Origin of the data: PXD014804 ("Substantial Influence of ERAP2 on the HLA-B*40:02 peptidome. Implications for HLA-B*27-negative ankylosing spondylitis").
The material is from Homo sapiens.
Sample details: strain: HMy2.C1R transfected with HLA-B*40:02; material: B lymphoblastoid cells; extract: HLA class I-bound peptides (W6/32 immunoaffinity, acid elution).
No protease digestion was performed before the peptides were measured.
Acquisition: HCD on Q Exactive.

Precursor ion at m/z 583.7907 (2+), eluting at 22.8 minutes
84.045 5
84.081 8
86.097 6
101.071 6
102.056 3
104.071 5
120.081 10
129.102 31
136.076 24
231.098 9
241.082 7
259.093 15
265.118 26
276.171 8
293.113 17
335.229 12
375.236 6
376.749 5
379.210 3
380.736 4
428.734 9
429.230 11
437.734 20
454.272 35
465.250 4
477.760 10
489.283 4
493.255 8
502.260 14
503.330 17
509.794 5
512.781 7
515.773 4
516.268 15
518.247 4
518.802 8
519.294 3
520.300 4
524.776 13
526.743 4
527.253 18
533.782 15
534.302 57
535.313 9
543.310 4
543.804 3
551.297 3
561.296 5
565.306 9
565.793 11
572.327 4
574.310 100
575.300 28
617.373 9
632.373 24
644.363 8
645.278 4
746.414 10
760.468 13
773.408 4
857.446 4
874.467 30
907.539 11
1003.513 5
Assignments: 84.045 [immonium E-H2O], 84.081 [immonium K-NH3], 86.097 [immonium L/I], 101.071 [immonium Q], 102.056 [immonium E], 136.076 [immonium Y], 265.118 [a2], 293.113 [b2], 428.734 [y7-H2O²⁺], 429.230 [y7-NH3²⁺], 437.734 [y7²⁺], 489.283 [y4], 493.255 [y8-H2O²⁺], 502.260 [y8²⁺], 518.247 [b8²⁺], 617.373 [y5], 746.414 [y6], 857.446 [y7-NH3], 874.467 [y7], 1003.513 [y8]
Rank 1: YEQEKRNSL - good, 90%
Molecular formula: C49H79N15O18; Calculated mass: 1165.5728 Da; Bond coverage: 6 of 8; Protein's organism: Homo sapiens; Stretches of unproven order: R6-S8
Further peaks fit a co-eluting peptide: EEFKEKRTV (2+, m/z 583.31): 259.093 [b2], 375.236 [y3], 503.330 [y4], 632.373 [y5], 760.468 [y6], 907.539 [y7]